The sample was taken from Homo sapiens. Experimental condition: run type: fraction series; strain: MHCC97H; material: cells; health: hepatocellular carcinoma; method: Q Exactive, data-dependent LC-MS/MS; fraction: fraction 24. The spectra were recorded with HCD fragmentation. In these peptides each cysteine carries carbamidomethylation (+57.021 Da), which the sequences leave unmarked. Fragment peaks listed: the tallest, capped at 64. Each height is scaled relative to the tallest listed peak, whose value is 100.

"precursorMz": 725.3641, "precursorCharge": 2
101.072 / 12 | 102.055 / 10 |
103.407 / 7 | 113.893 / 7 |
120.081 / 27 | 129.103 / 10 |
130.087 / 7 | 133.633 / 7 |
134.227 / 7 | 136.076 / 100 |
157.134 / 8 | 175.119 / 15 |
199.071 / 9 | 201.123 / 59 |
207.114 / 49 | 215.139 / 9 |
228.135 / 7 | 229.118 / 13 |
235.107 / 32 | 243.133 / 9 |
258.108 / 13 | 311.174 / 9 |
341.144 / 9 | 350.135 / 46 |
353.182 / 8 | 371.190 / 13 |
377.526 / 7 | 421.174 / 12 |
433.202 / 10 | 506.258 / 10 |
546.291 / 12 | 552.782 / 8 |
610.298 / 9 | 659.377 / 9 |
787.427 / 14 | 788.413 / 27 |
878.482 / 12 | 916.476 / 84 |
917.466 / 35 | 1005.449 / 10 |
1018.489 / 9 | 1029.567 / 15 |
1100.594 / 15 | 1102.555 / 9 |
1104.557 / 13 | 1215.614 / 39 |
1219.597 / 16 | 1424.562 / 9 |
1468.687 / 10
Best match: YADALQEIIQ(+0.98)ER
Probability: 0.99
Other possibilities: none in contention
Mods: deamidation on Q10
Molecular formula: C63H100N16O23
Mass error: -0.7 ppm
Share of listed intensity explained: 60%
Organism: Homo sapiens
Precursor neutral mass: 1448.714 Da
Fragment ions:
m/z 136.08: imm Y
m/z 916.48: y7
m/z 207.11: a2
m/z 350.14: b3
m/z 1215.61: y10
m/z 235.11: b2
m/z 788.41: y6
m/z 1100.59: y9
m/z 175.12: y1
m/z 1029.57: y8
m/z 258.11: internal-QE
m/z 371.19: internal-LQE
m/z 546.29: y4
m/z 101.07: imm Q
m/z 421.17: b4
m/z 102.06: imm E
m/z 433.20: y3
m/z 243.13: internal-EI
m/z 659.38: y5
m/z 215.14: internal-EI-CO
m/z 353.18: internal-LQE-H2O